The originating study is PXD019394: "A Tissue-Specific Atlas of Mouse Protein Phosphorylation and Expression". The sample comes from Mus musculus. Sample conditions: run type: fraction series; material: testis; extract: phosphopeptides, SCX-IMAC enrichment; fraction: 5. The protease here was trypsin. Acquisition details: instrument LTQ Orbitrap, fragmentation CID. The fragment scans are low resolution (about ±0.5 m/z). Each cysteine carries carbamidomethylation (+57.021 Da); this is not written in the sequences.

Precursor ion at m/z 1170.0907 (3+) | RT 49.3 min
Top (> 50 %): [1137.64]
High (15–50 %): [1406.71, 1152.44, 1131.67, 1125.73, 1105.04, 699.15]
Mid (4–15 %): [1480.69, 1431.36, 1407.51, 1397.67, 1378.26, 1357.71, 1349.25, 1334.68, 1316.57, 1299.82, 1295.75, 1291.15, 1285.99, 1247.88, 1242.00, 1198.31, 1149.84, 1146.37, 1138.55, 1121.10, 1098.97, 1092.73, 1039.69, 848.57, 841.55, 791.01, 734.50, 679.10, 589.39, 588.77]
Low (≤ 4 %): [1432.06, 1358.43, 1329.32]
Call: ASEDFFGSSSGYS(ph)S(ph)EDDLAGYTDSDQHSSGSR (confidence 20%) / ASEDFFGSSS(ph)GYS(ph)SEDDLAGYTDSDQHSSGSR (confidence 10%) / ASEDFFGSSS(ph)GYSS(ph)EDDLAGYTDSDQHSSGSR (confidence 10%) / ASEDFFGSSSGY(ph)SS(ph)EDDLAGYTDSDQHSSGSR (confidence 5%) / something else (confidence 55%)
Peaks accounted for for the leading candidate:
y11++ 588.77
y13++ 699.15
y14++ 734.50
y15++ 791.01
y16++ 848.57
y22-H3PO4++ 1198.31
y23-H3PO4++ 1242.00
y23++ 1291.15
y25-H3PO4++ 1329.32
y24++ 1334.68
y26-H3PO4++ 1357.71
y25++ 1378.26
y26-H2O++ 1397.67
y26++ 1406.71